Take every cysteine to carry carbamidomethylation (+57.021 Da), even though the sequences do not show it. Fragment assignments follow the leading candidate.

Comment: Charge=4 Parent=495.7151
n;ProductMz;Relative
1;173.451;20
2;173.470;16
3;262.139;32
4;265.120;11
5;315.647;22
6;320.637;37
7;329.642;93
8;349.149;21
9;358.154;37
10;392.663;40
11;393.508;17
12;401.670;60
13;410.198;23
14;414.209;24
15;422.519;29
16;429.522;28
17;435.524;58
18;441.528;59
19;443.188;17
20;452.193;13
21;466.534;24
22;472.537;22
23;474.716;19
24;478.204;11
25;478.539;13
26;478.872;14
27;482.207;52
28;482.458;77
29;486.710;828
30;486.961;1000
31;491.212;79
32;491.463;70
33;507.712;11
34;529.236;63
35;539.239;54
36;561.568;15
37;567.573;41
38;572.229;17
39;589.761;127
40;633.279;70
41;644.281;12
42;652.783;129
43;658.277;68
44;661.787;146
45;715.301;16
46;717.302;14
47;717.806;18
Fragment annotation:
262.139	y2
410.198	y8++
474.716	y9++
539.239	y10++
589.761	y11++
393.508	y11+++
633.279	y12++
422.519	y12+++
661.787	y13++
441.528	y13+++
414.209	b4
529.236	b5
265.120	b5++
658.277	b6
329.642	b6++
715.301	b7
358.154	b7++
401.670	b8++
452.193	b9++
652.783	y13-H2O++
717.302	y14-H2O++
320.637	b6-H2O++
349.149	b7-H2O++
392.663	b8-H2O++
443.188	b9-H2O++
507.712	b10-H2O++
572.229	b11-H2O++
491.212	p-H2O++++
491.463	p-NH3++++
717.806	y14-H2O++ iso1
Candidates: {"GRAEDEGSTEEGGKADEDK": "99%"}
PTMs: none; Molecular formula: C76H122N24O38; Monoisotopic mass: 1978.8352 Da; Share of listed intensity explained: 39%; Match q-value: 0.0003; Protein match: Transcription elongation factor A protein-like 5 (Tceal5, Q8CCT4); Location: 16-34; Taxon: Mus musculus; Observed mass: 1978.831 Da

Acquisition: Species: Mus musculus. Digestion of the proteins employed trypsin. Fragmentation by CID; spectra measured on LTQ Orbitrap Elite.